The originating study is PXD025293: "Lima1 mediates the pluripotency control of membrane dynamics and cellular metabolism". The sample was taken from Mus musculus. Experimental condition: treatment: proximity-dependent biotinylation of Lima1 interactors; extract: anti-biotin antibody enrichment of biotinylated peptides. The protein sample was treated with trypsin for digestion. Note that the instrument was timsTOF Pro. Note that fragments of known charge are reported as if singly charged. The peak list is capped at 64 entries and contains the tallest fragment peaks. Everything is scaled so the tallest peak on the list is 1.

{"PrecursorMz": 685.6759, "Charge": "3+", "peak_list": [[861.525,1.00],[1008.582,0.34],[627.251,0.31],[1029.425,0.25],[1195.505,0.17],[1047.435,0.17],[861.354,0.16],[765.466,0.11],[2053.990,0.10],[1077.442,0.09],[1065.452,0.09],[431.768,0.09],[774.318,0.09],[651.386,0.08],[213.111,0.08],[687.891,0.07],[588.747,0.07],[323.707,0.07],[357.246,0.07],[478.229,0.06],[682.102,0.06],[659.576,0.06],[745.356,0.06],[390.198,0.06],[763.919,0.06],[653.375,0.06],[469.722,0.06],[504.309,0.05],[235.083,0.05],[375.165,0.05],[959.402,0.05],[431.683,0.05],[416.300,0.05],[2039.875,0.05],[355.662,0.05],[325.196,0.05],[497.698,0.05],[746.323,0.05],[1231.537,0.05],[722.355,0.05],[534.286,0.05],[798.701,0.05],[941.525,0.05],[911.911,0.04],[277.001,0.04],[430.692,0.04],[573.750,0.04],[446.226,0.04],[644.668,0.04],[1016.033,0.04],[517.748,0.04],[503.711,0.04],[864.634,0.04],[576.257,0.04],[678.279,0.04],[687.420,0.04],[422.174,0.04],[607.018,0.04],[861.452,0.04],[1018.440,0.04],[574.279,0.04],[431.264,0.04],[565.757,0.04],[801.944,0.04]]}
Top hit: THSPGM(+15.99)FSWFPIFFPIK [low] / THSP(+15.99)GMFSWFPIFFPIK [low]
The site of the modification is ambiguous.
Protein: Protein arginine N-methyltransferase 5 (Prmt5, Q8CIG8)
Species: Mus musculus
Annotation (best match):
357.246 y3
422.174 b8-H2O^2
431.264 y7^2
504.309 y4
588.747 b10-H2O^2
627.251 b6
651.386 y5
746.323 a7
774.318 b7
861.354 b8
861.525 y7
1008.582 y8
1029.425 b9-H2O
1047.435 b9